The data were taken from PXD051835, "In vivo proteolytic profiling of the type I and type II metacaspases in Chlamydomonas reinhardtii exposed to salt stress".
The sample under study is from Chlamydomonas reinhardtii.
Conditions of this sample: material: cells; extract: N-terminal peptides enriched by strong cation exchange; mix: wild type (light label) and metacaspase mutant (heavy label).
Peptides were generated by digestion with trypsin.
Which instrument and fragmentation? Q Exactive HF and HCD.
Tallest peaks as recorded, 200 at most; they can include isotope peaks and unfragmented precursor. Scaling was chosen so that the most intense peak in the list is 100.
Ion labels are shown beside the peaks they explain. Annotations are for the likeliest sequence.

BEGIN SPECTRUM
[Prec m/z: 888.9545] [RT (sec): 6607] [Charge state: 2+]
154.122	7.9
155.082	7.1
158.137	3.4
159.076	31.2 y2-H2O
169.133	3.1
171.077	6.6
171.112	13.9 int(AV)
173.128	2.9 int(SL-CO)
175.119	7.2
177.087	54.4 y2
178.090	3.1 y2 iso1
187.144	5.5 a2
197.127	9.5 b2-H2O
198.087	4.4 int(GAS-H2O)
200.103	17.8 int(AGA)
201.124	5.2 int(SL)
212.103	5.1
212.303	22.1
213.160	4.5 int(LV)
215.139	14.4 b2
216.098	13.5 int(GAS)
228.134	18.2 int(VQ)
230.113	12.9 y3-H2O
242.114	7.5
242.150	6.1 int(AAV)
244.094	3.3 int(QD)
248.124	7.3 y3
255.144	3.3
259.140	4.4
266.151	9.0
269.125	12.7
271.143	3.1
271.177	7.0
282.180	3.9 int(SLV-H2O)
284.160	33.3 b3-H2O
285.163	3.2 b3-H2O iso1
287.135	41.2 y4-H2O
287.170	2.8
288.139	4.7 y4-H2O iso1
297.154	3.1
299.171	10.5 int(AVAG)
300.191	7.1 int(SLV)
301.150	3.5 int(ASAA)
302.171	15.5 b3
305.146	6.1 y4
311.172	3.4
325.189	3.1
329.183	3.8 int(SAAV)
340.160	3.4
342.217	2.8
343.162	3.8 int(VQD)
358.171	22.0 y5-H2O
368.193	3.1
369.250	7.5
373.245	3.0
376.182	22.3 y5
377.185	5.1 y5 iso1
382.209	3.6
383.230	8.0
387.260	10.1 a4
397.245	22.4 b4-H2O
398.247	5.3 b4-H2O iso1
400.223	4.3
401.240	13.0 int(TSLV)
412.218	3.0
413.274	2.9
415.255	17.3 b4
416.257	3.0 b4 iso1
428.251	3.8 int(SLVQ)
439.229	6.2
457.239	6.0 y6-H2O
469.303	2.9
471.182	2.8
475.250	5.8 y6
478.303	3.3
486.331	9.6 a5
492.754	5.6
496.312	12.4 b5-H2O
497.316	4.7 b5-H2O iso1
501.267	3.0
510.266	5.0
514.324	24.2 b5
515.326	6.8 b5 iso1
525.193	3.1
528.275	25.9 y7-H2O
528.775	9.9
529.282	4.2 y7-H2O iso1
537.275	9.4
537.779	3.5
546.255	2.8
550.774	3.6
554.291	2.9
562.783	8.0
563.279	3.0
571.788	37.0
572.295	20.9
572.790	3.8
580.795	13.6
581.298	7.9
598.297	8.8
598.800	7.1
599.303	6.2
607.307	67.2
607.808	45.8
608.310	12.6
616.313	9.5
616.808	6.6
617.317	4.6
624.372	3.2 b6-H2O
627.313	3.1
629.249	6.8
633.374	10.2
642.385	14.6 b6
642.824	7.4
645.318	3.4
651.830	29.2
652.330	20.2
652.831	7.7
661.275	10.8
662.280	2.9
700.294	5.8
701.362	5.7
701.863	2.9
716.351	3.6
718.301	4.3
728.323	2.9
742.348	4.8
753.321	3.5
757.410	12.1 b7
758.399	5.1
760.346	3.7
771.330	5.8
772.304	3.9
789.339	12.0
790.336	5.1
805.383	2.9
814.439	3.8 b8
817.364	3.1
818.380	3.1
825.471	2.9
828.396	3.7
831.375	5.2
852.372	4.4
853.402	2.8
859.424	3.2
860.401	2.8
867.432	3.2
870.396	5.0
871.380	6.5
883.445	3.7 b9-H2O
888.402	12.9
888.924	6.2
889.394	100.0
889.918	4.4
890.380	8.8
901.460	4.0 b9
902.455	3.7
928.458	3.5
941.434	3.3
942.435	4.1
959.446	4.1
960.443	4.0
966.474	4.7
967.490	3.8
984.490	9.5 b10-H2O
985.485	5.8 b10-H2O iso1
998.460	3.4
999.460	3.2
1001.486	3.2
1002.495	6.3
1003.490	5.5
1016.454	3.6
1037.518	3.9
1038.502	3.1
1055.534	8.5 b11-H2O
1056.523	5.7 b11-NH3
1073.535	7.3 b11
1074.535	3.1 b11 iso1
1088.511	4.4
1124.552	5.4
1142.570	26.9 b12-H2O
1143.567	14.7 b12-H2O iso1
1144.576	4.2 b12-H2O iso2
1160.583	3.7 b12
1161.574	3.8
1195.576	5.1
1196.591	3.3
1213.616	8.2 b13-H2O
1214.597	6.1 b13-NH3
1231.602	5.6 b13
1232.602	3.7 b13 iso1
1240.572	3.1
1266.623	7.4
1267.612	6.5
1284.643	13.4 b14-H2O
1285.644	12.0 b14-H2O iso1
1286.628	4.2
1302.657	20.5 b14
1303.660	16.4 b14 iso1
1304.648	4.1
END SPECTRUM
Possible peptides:
1) LTSLVQDGSTASAAVAGASA 99%
PTMs: none
Monoisotopic mass: 1775.8901 Da
Precursor mass error: +2.4 ppm
Bonds covered: 16 of 19
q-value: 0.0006
Measured neutral mass: 1775.894 Da